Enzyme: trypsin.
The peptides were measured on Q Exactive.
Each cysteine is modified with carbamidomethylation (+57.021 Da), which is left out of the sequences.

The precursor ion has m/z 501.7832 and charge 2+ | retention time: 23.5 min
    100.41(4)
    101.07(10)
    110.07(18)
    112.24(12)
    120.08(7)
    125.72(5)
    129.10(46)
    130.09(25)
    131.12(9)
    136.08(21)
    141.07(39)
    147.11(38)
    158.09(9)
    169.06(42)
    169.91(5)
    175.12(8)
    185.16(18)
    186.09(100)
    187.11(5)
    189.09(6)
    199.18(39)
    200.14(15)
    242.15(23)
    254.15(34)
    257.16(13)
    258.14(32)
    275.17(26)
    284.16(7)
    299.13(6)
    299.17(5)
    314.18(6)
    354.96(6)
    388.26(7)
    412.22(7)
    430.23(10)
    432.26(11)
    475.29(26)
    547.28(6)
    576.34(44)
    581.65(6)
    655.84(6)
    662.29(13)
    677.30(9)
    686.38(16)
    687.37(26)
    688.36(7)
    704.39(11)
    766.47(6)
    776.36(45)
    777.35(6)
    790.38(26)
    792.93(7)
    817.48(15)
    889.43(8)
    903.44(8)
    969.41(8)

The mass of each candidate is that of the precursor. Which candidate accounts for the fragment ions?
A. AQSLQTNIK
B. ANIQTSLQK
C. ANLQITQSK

(B)
Matching b and y ions: 2 for A, 9 for B and 6 for C.

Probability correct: 99%
What each peak is: imm. Q at 101.07, y1-18 at 129.10, y1-17 at 130.09, y1 at 147.11, a2 at 158.09, b2-17 at 169.06, b2 at 186.09, int TS at 189.09, int IQ at 242.15, y2-18 at 257.16, y2-17 at 258.14, y2 at 275.17, b3 at 299.17, y3 at 388.26, int IQTS at 430.23, y4 at 475.29, y5 at 576.34, y6-18 at 686.38, y6-17 at 687.37, y6 at 704.39, y7 at 817.48